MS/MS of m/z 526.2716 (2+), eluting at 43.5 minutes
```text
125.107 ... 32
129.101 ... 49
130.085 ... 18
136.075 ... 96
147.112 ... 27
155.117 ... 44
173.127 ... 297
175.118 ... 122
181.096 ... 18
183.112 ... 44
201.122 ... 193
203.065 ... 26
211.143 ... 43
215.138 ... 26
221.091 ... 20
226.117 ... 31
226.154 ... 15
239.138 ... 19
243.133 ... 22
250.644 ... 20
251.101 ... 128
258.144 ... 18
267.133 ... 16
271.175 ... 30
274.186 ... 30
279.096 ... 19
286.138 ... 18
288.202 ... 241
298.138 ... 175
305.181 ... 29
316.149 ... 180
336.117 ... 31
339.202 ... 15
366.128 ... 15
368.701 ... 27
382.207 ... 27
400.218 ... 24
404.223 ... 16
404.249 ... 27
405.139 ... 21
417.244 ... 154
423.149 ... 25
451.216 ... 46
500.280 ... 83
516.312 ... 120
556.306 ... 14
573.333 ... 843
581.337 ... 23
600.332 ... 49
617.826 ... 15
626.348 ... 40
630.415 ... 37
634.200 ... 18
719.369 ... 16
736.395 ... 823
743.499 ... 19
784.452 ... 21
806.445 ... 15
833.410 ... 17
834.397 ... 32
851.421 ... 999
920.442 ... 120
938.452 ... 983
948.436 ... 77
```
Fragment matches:
y_1 175.118
y_2 288.202
y_3 417.244
y_4 516.312
y_5 573.333
y_6 736.395
y_6 2+ 368.701
y_7 851.421
y_8 938.452
b_2 201.122
b_3 316.149
y_2-NH3 271.175
y_3-NH3 400.218
y_5-NH3 556.306
y_6-NH3 719.369
y_7-H2O 833.410
y_7-NH3 834.397
y_8-H2O 920.442
b_2-H2O 183.112
b_3-H2O 298.138
a_2 173.127
internal SD 203.065
internal Q(deam)L-CO 215.138
internal YG 221.091
internal Q(deam)L 243.133
internal DY-CO 251.101
internal DY 279.096
internal GVQ(deam) 286.138
internal DYG 336.117
internal SDY 366.128
internal SDYG 423.149
immonium Y 136.075
Peptide matches: {"LSDYGVQ(deam)LR": "very strong"}
PTMs: deamidation on Q7 | Cleavages seen: 8 of 8 | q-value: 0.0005 | Residues whose order the peaks leave open: none

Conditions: Cleavage enzyme: trypsin. Recorded with HCD fragmentation (instrument: Orbitrap Fusion Lumos).